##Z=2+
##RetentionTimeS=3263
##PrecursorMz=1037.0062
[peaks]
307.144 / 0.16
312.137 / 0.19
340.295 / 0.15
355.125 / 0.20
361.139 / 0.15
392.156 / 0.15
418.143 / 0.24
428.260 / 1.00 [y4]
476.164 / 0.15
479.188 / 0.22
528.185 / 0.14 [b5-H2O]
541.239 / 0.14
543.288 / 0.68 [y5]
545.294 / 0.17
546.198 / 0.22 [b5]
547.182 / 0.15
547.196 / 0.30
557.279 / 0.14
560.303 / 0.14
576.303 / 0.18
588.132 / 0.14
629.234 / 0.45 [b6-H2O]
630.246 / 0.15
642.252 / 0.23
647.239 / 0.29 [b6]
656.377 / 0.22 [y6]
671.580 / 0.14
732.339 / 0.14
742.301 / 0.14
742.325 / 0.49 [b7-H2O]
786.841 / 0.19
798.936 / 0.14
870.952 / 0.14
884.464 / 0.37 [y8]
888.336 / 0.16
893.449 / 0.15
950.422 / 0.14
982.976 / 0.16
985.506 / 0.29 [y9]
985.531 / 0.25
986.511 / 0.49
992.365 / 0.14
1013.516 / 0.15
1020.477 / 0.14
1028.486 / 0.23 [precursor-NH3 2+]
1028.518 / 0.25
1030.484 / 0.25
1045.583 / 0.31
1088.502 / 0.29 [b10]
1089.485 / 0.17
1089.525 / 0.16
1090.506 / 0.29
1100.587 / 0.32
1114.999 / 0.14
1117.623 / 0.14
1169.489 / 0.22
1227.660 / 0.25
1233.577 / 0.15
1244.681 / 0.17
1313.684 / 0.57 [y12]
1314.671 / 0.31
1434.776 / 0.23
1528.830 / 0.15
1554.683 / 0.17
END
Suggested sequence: [Carbamidomethyl]-AC[Carbamidomethyl]ADATLSQITNNIDPVGR (confidence 35%) / none of these (confidence 65%)

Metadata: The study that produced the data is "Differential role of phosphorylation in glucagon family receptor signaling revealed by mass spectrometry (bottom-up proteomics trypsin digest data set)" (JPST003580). Sample origin: Homo sapiens. Digest: trypsin.